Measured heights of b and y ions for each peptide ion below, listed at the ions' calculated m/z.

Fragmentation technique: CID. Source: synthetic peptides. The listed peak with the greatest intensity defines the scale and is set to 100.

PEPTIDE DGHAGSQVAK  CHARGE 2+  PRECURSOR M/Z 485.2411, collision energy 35
(147.113) 4 "y1"
(218.150) 5 "y2"
(266.658) 2 "y5++"
(310.115) 31 "b3"
(317.218) 3 "y3"
(376.670) 3 "b8++"
(381.152) 24 "b4"
(399.217) 100 "y8++"
(412.188) 1 "b9++"
(427.728) 33 "y9++"
(438.173) 3 "b5"
(445.277) 5 "y4"
(525.205) 3 "b6"
(532.309) 6 "y5"
(589.330) 55 "y6"
(653.264) 29 "b7"
(660.367) 57 "y7"
(752.332) 10 "b8"
(823.369) 12 "b9"

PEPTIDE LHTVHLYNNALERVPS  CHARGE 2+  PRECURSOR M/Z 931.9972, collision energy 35
(352.198) 3 "b3"
(451.266) 2 "b4"
(458.272) 4 "y4"
(581.796) 1 "y10++"
(587.315) 4 "y5"
(588.325) 5 "b5"
(638.844) 1 "b11++"
(700.399) 4 "y6"
(701.409) 9 "b6"
(706.868) 3 "y12++"
(756.402) 1 "y13++"
(771.436) 4 "y7"
(781.415) 33 "b13++"
(806.926) 5 "y14++"
(830.950) 100 "b14++"
(864.473) 5 "b7"
(875.455) 7 "y15++"
(879.476) 9 "b15++"
(885.479) 5 "y8"
(978.516) 3 "b8"
(999.522) 8 "y9"
(1092.558) 1 "b9"
(1162.585) 20 "y10"
(1163.596) 11 "b10"
(1275.669) 15 "y11"
(1276.680) 9 "b11"
(1405.722) 4 "b12"
(1412.728) 20 "y12"
(1511.797) 6 "y13"
(1612.844) 5 "y14"

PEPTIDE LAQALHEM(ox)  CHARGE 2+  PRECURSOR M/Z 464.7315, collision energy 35
(166.053) 14 "y1"
(185.128) 39 "b2"
(295.096) 12 "y2"
(313.187) 23 "b3"
(372.671) 71 "y6++"
(382.208) 12 "b7++"
(384.224) 21 "b4"
(408.189) 17 "y7++"
(432.155) 52 "y3"
(497.308) 14 "b5"
(545.239) 44 "y4"
(616.276) 77 "y5"
(634.367) 14 "b6"
(744.334) 100 "y6"
(763.410) 13 "b7"
(815.372) 16 "y7"

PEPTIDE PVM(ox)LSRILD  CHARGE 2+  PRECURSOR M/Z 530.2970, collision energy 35
(197.128) 15 "b2"
(247.129) 8 "y2"
(258.661) 1 "y4++"
(344.164) 23 "b3"
(350.694) 26 "b6++"
(358.719) 2 "y6++"
(360.213) 3 "y3"
(407.236) 49 "b7++"
(432.236) 9 "y7++"
(457.248) 12 "b4"
(463.778) 100 "b8++"
(481.771) 11 "y8++"
(516.314) 14 "y4"
(544.280) 3 "b5"
(603.346) 27 "y5"
(700.381) 13 "b6"
(716.430) 55 "y6"
(813.465) 36 "b7"
(863.466) 67 "y7"
(926.549) 3 "b8"
(962.534) 7 "y8"

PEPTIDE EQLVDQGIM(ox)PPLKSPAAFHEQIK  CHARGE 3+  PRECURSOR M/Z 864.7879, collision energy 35
(258.108) 2 "b2"
(327.682) 2 "y5++"
(371.193) 4 "b3"
(470.261) 2 "b4"
(517.298) 2 "y4"
(520.780) 4 "y9++"
(564.296) 2 "y10++"
(585.288) 2 "b5"
(628.343) 3 "y11++"
(654.357) 3 "y5"
(684.885) 2 "y12++"
(713.346) 3 "b6"
(733.412) 3 "y13++"
(770.368) 2 "b7"
(776.906) 3 "b14++"
(781.938) 45 "y14++"
(801.425) 5 "y6"
(825.432) 2 "b15++"
(855.456) 31 "y15++"
(872.462) 1 "y7"
(883.452) 2 "b8"
(911.998) 13 "y16++"
(940.509) 57 "y17++"
(943.500) 2 "y8"
(1004.538) 27 "y18++"
(1030.487) 10 "b9"
(1040.552) 6 "y9"
(1062.051) 100 "y19++"
(1103.054) 4 "b20++"
(1111.586) 33 "y20++"
(1127.540) 3 "b10"
(1167.083) 1 "b21++"
(1168.128) 20 "y21++"
(1223.625) 2 "b22++"
(1224.593) 2 "b11"

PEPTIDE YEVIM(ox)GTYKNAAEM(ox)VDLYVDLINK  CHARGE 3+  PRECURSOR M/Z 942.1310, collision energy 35
(293.113) 9 "b2"
(374.240) 7 "y3"
(392.182) 10 "b3"
(487.324) 13 "y4"
(489.287) 2 "y8++"
(505.266) 6 "b4"
(546.800) 2 "y9++"
(551.268) 1 "b9++"
(596.335) 1 "y10++"
(602.351) 30 "y5"
(608.289) 5 "b10++"
(643.808) 5 "b11++"
(652.301) 7 "b5"
(669.852) 5 "y11++"
(679.326) 6 "b12++"
(701.419) 37 "y6"
(709.323) 4 "b6"
(734.374) 10 "y12++"
(743.848) 8 "b13++"
(769.892) 7 "y13++"
(805.411) 5 "y14++"
(810.370) 10 "b7"
(817.365) 30 "b14++"
(862.432) 3 "y15++"
(864.483) 67 "y7"
(866.900) 27 "b15++"
(924.413) 100 "b16++"
(926.480) 11 "y16++"
(973.434) 11 "b8"
(977.567) 25 "y8"
(980.955) 16 "b17++"
(1008.011) 9 "y17++"
(1058.535) 9 "y18++"
(1062.487) 21 "b18++"
(1087.046) 31 "y19++"
(1092.594) 83 "y9"
(1101.529) 7 "b9"
(1112.021) 20 "b19++"
(1160.564) 42 "y20++"
(1169.535) 21 "b20++"
(1191.662) 29 "y10"
(1215.571) 4 "b10"
(1217.106) 35 "y21++"
(1226.077) 14 "b21++"
(1266.640) 19 "y22++"
(1282.619) 19 "b22++"
(1286.609) 7 "b11"
(1338.697) 13 "y11"
(1339.640) 18 "b23++"
(1357.646) 12 "b12"
(1467.740) 7 "y12"
(1486.688) 8 "b13"
(1538.777) 2 "y13"
(1609.814) 1 "y14"
(1633.724) 1 "b14"

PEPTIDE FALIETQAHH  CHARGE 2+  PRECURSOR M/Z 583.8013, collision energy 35
(219.113) 21 "b2"
(293.136) 2 "y2"
(332.197) 38 "b3"
(361.664) 2 "y6++"
(364.173) 8 "y3"
(418.206) 14 "y7++"
(445.281) 12 "b4"
(474.749) 81 "y8++"
(492.231) 9 "y4"
(506.267) 2 "b9++"
(510.267) 18 "y9++"
(574.324) 26 "b5"
(593.279) 30 "y5"
(675.371) 3 "b6"
(722.322) 100 "y6"
(803.430) 3 "b7"
(835.406) 60 "y7"
(874.467) 3 "b8"
(948.490) 17 "y8"
(1011.526) 11 "b9"

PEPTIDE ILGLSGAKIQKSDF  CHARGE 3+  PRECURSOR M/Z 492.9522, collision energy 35
(227.175) 11 "b2"
(284.197) 2 "b3"
(369.195) 3 "y6++"
(397.281) 2 "b4"
(468.761) 1 "y8++"
(484.313) 1 "b5"
(541.334) 18 "b6"
(597.330) 2 "y11++"
(625.841) 100 "y12++"
(682.383) 26 "y13++"

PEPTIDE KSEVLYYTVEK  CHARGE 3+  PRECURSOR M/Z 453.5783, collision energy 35
(147.113) 3 "y1"
(173.092) 5 "b3++"
(238.639) 5 "y4++"
(276.155) 6 "y2"
(279.168) 28 "b5++"
(320.171) 43 "y5++"
(345.177) 3 "b3"
(360.700) 52 "b6++"
(375.224) 10 "y3"
(401.703) 67 "y6++"
(442.232) 52 "b7++"
(444.245) 93 "b4"
(476.271) 26 "y4"
(492.755) 13 "b8++"
(507.779) 1 "y8++"
(542.290) 8 "b9++"
(557.329) 100 "b5"
(572.300) 9 "y9++"
(606.811) 8 "b10++"
(615.816) 3 "y10++"
(639.335) 70 "y5"
(720.393) 28 "b6"
(802.398) 44 "y6"
(883.456) 2 "b7"

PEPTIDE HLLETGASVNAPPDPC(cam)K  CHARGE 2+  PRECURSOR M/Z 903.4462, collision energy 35
(307.143) 2 "y2"
(364.234) 4 "b3"
(404.196) 44 "y3"
(405.211) 3 "b8++"
(493.277) 9 "b4"
(594.325) 7 "b5"
(595.812) 1 "b12++"
(616.276) 6 "y5"
(651.346) 6 "b6"
(657.311) 1 "y13++"
(701.852) 1 "b14++"
(713.329) 98 "y6"
(722.383) 14 "b7"
(778.375) 2 "y15++"
(784.366) 12 "y7"
(809.415) 13 "b8"
(830.393) 1 "b16++"
(834.917) 2 "y16++"
(908.484) 2 "b9"
(997.477) 12 "y9"
(1022.527) 10 "b10"
(1084.509) 22 "y10"
(1093.564) 100 "b11"
(1155.546) 11 "y11"
(1190.616) 7 "b12"
(1212.568) 25 "y12"
(1287.669) 2 "b13"
(1313.615) 24 "y13"
(1402.696) 65 "b14"
(1442.658) 21 "y14"
(1555.742) 47 "y15"

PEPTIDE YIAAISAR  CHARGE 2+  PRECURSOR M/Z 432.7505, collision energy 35
(246.156) 2 "y2"
(277.155) 40 "b2"
(294.677) 1 "y6++"
(333.188) 12 "y3"
(348.192) 9 "b3"
(419.229) 11 "b4"
(446.272) 14 "y4"
(517.309) 11 "y5"
(532.313) 8 "b5"
(588.346) 100 "y6"
(619.345) 1 "b6"
(701.430) 1 "y7"

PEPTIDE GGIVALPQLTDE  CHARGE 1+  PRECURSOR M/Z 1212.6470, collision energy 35
(477.219) 1 "y4"
(511.324) 4 "b6"
(702.330) 100 "y6"
(736.435) 5 "b8"
(815.415) 17 "y7"
(849.519) 15 "b9"
(886.452) 7 "y8"
(950.567) 12 "b10"
(985.520) 2 "y9"
(1065.594) 8 "b11"

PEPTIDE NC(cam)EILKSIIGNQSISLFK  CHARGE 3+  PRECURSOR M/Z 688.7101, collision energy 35
(275.081) 15 "b2"
(294.181) 9 "y2"
(404.123) 13 "b3"
(407.265) 6 "y3"
(411.740) 2 "y7++"
(423.213) 3 "b7++"
(468.761) 8 "y8++"
(479.755) 11 "b8++"
(494.297) 24 "y4"
(497.272) 10 "y9++"
(517.208) 15 "b4"
(536.297) 11 "b9++"
(553.814) 18 "y10++"
(564.808) 6 "b10++"
(607.381) 13 "y5"
(610.356) 2 "y11++"
(621.829) 4 "b11++"
(630.292) 17 "b5"
(653.872) 5 "y12++"
(694.413) 18 "y6"
(717.919) 10 "y13++"
(729.375) 6 "b13++"
(758.387) 3 "b6"
(774.461) 43 "y14++"
(785.917) 3 "b14++"
(822.472) 16 "y7"
(829.433) 5 "b15++"
(831.003) 39 "y15++"
(845.419) 10 "b7"
(885.975) 3 "b16++"
(895.525) 100 "y16++"
(936.515) 16 "y8"
(958.503) 23 "b8"
(959.509) 25 "b17++"
(975.540) 3 "y17++"
(993.536) 51 "y9"
(1071.587) 13 "b9"
(1106.620) 21 "y10"
(1128.608) 4 "b10"

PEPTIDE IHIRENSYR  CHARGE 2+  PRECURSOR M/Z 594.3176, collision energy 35
(175.119) 25 "y1"
(251.150) 100 "b2"
(270.132) 2 "y4++"
(338.182) 17 "y2"
(364.234) 43 "b3"
(382.214) 2 "b6++"
(412.704) 8 "y6++"
(425.214) 15 "y3"
(425.730) 9 "b7++"
(469.246) 30 "y7++"
(520.335) 53 "b4"
(537.776) 45 "y8++"
(539.257) 87 "y4"
(649.378) 45 "b5"
(668.300) 57 "y5"
(763.421) 19 "b6"
(824.401) 9 "y6"
(850.453) 19 "b7"
(937.485) 8 "y7"
(1013.516) 91 "b8"